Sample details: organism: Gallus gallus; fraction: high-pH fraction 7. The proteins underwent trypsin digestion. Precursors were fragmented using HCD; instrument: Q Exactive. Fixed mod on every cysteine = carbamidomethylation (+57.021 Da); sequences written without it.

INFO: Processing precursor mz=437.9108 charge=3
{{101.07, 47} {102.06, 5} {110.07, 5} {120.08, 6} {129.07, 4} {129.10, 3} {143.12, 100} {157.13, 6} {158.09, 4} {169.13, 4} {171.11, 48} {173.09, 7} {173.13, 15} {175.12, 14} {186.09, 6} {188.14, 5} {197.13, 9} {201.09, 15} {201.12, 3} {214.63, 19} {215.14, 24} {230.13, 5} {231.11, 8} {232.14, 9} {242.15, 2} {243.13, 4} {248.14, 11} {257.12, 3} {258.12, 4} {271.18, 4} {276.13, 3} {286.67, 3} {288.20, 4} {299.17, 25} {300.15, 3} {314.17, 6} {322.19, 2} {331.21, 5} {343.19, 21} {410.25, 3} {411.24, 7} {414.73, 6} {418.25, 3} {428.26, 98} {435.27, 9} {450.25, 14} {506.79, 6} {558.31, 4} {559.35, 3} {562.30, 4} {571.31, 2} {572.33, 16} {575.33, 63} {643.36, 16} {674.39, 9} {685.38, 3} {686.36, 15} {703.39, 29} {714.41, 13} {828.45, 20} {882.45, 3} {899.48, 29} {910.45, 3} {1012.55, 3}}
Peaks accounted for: 175.12 is y1 +R; 288.20 is y2 +I; 435.27 is y3 +F; 572.33 is y4 +H; 286.67 is y4^2; 643.36 is y5 +A; 322.19 is y5^2; 714.41 is y6 +A; 828.45 is y7 +N; 414.73 is y7^2; 899.48 is y8 +A; 450.25 is y8^2; 506.79 is y9^2 +I; 571.31 is y10^2 +E; 171.11 is b2 +VA; 300.15 is b3 +E; 158.09 is y1-NH3; 271.18 is y2-NH3; 418.25 is y3-NH3; 882.45 is y8-NH3; 562.30 is y10-H2O^2; 143.12 is a2; 257.12 is int(ANA); 299.17 is int(IAN); 314.17 is int(AEI); 102.06 is immonium E; 110.07 is immonium H; 120.08 is immonium F
Proposed peptide: VAEIANAAHFIR
Estimated probability: 0.99
Mods: none
Elemental formula: C59H94N18O16
Calculated mass: 1310.7095 Da
Error: +0.8 ppm
Intensity explained: 44%
Backbone bonds with an ion: 10 of 11
Protein's organism: Gallus gallus
Precursor neutral mass: 1310.711 Da
Stretches of unproven order: V1-A2